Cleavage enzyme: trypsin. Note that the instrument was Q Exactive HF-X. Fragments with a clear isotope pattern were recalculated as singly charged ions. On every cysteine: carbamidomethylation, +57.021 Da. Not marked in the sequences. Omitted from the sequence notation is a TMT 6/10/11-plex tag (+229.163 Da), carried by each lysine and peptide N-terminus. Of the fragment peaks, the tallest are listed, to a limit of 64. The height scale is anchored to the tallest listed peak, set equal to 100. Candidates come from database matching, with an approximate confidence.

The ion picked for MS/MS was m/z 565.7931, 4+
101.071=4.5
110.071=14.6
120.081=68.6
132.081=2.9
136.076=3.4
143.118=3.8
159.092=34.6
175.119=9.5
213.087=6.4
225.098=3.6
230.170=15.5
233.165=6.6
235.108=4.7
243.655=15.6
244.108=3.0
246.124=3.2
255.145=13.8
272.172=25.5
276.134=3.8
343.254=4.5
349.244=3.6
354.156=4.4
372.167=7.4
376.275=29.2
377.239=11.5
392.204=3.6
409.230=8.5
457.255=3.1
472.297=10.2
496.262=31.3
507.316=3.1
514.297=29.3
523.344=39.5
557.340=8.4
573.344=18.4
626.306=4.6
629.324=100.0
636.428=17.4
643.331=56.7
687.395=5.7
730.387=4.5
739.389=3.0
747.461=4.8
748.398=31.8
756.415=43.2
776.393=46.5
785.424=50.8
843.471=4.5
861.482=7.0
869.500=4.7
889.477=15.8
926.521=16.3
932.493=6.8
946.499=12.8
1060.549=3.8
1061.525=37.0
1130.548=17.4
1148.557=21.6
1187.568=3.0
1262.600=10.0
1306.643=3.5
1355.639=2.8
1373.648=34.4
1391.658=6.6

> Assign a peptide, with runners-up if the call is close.
FHDFLGDSWGILFSHPR
Assignment confidence: very strong, 99%

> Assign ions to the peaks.
H immonium 110.071, F immonium 120.081, W immonium 159.092, y1 175.119, int(SH) 225.098, whole tag 230.170, int(FS) 235.108, int(WG) 244.108, y2-NH3 255.145, y2 272.172, a1 349.244, int(FSH-H2O) 354.156, int(FSH) 372.167, b1 377.239, y3-NH3 392.204, y3 409.230, y4 496.262, b2 514.297, y5-NH3 626.306, b3 629.324, y5 643.331, y6-NH3 739.389, a4 748.398, y6 756.415, b4 776.393, a5 861.482, y7 869.500, b5 889.477, y8 926.521, b6 946.499, b7 1061.525, b8-H2O 1130.548, b8 1148.557, b10-H2O 1373.648, b10 1391.658